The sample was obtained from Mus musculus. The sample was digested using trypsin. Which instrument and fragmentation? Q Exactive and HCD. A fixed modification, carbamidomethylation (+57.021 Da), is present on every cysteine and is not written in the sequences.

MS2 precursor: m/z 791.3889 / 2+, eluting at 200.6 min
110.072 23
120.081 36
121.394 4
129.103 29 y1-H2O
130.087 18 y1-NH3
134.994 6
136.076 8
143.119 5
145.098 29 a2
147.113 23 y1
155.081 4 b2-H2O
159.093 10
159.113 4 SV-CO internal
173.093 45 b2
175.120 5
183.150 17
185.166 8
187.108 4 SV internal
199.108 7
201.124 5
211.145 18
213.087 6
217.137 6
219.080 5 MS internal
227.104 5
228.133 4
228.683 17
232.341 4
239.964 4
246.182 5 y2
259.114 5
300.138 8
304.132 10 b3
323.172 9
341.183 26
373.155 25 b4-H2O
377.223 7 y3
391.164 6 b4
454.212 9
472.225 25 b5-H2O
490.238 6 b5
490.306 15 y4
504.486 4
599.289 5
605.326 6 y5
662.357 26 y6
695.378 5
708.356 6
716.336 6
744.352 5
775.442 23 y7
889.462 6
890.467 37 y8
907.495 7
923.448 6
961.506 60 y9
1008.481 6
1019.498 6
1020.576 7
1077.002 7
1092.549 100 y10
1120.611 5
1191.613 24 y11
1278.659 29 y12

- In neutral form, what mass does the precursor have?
  The neutral mass is 1580.763 Da, from (m/z − 1.00728) × 2.

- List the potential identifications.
  TAMSVMADLGDLMVK (99%)

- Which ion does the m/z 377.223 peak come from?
  m/z: 377.223 | Ion: y3 | Description: the last 3 residues (MVK), charge 1+

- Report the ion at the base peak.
  The signal at m/z 1092.549 is annotated y10: the last 10 residues (MADLGDLMVK), charge 1+.

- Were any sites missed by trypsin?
  Missed sites: 0.

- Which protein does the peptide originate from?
  1-acyl-sn-glycerol-3-phosphate acyltransferase beta (Agpat2, Q8K3K7), residues 148 to 162.